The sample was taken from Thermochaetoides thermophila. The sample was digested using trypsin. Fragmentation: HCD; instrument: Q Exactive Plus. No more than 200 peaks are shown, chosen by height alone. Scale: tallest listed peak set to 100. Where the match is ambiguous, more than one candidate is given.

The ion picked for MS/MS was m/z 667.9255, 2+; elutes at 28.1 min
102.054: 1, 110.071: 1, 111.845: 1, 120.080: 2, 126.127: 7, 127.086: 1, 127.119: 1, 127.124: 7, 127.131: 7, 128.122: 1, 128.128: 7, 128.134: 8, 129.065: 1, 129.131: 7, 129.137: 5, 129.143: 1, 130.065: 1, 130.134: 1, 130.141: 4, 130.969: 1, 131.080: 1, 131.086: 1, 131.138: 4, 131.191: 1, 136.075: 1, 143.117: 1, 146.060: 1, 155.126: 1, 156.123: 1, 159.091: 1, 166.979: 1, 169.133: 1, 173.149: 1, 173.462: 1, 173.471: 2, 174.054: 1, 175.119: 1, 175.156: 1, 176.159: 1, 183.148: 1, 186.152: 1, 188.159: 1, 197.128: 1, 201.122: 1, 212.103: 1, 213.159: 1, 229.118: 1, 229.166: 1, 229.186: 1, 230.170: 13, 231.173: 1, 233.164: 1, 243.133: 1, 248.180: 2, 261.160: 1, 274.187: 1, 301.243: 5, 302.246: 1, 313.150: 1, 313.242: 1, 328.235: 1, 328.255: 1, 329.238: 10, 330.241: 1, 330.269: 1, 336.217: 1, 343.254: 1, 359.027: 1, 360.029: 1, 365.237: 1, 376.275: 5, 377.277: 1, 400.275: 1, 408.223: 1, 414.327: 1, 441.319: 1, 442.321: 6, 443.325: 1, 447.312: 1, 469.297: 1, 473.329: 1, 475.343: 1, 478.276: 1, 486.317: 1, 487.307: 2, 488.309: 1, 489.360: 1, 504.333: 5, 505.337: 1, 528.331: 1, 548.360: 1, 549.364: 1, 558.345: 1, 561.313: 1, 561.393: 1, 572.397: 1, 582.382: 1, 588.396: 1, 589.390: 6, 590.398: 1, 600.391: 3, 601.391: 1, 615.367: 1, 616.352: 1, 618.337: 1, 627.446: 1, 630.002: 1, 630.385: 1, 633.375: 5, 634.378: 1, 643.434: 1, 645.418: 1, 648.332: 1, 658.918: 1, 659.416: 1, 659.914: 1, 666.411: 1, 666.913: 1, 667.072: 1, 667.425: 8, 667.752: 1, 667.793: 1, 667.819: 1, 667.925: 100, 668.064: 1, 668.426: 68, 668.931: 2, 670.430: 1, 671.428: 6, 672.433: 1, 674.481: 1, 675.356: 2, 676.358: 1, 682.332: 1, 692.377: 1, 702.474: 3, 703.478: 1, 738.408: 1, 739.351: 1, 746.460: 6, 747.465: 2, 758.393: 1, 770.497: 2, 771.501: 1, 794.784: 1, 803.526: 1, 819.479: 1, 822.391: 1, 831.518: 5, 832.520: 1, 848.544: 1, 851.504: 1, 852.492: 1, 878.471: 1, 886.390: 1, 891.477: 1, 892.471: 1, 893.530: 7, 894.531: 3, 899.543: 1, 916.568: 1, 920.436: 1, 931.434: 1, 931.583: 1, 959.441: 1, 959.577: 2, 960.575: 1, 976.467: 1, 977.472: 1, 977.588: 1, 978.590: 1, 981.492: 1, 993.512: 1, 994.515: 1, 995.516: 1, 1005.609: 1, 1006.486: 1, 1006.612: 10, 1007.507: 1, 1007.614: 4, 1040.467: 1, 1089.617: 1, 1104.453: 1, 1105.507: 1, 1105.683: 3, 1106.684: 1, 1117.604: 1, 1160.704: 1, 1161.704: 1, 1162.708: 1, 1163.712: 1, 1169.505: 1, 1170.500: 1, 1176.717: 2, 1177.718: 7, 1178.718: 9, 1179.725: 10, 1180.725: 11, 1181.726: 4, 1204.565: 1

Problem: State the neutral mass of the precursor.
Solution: Mass (neutral) 1333.836 Da, computed as (m/z − 1.00728) × 2.

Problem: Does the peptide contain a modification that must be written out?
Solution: Yes, record a TMT 6/10/11-plex tag on the N-terminus and a TMT 6/10/11-plex tag on K7.

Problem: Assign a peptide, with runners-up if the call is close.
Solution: [TMT6plex]-VLFLEQK[TMT6plex]
Assignment confidence: near certain

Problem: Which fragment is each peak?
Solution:
mz,ion
667.925,p++
668.426,p++ M+1
230.170,whole tag
1006.612,y(6)
329.238,b(1)
128.134,reporter
127.131,reporter
129.131,reporter
893.530,y(5)
128.128,reporter
127.124,reporter
126.127,reporter
442.321,b(2)
589.390,b(3)
746.460,y(4)
376.275,y(1)
504.333,y(2)
129.137,reporter
301.243,a(1)
633.375,y(3)
831.518,b(5)
1007.614,y(6) M+1
130.141,reporter
131.138,reporter
702.474,b(4)
894.531,y(5) M+1
668.931,p++ M+2
487.307,y(2)-NH3
120.080,imm. F
959.577,b(6)
747.465,y(4) M+1
659.416,p-NH3++
703.478,b(4) M+1
832.520,b(5) M+1
658.918,p-H2O++
443.325,b(2) M+1
561.393,a(3)
330.241,b(1) M+1
659.914,p-NH3++ M+1
634.378,y(3) M+1
590.398,b(3) M+1
960.575,b(6) M+1
231.173,whole tag M+1
377.277,y(1) M+1
414.327,a(2)
615.367,y(3)-H2O
803.526,a(5)
130.134,reporter
505.337,y(2) M+1
616.352,y(3)-NH3
233.164,internal LF-CO
674.481,a(4)
261.160,internal LF
302.246,a(1) M+1
931.583,a(6)
129.143,reporter
243.133,internal LE
488.309,y(2)-NH3 M+1
128.122,reporter
102.054,imm. E
127.119,reporter

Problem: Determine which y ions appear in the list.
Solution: y1, y2, y3, y4, y5 and y6.

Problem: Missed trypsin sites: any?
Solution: Zero missed sites.